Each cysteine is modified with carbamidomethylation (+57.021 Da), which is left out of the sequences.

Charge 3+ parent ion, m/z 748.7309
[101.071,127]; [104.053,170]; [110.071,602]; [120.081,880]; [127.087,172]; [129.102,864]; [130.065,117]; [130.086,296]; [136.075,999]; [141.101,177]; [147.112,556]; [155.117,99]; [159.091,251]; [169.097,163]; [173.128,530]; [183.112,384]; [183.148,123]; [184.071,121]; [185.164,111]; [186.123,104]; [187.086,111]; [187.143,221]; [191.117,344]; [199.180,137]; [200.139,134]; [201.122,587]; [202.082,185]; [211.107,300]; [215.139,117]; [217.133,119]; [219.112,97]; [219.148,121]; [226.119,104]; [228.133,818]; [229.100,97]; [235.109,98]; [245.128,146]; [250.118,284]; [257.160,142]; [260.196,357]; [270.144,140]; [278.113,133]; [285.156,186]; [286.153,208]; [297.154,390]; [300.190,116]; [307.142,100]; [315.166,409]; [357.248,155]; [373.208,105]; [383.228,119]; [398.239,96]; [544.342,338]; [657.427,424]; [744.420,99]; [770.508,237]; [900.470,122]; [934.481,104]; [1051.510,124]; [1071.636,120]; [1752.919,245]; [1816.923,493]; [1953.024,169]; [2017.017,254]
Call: INSLSM[Oxidation]EASHAGM[Oxidation]IILGGGLIK [90%]
PTMs: oxidation on M6 and oxidation on M13 | Theoretical neutral mass: 2243.1654 Da | Matched intensity: 43% | Backbone bonds with an ion: 9 of 21 | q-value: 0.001 | Neutral mass: 2243.171 Da | Order not shown by the fragments: I1-N2, S5-I14
Ions assigned: 104.053 -> M immonium; 110.071 -> H immonium; 129.102 -> y1-H2O; 130.086 -> y1-NH3; 147.112 -> y1; 187.143 -> y3++; 200.139 -> a2; 211.107 -> b2-NH3; 228.133 -> b2; 260.196 -> y2; 285.156 -> internal LGGG; 297.154 -> b3-H2O; 315.166 -> b3; 544.342 -> y6; 657.427 -> y7; 770.508 -> y8; 1752.919 -> y18-CH4SO; 1816.923 -> y18

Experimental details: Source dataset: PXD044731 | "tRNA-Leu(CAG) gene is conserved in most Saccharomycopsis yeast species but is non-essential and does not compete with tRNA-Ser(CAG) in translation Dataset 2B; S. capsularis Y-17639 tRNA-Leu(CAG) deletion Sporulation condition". The sample was obtained from Saccharomycopsis capsularis. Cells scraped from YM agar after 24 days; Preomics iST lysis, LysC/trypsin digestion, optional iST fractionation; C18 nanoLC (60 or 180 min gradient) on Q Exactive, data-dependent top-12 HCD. Recorded for this sample: strain: NRRL Y-17639; genotype: tRNA-Leu(CAG) deletion; material: cells; treatment: sporulation condition; medium: YM agar; time: 24 days at 25 °C. Enzymatic digestion was performed using trypsin. Spectra from Q Exactive. Charge deconvolution was applied to those fragments whose charge was readable.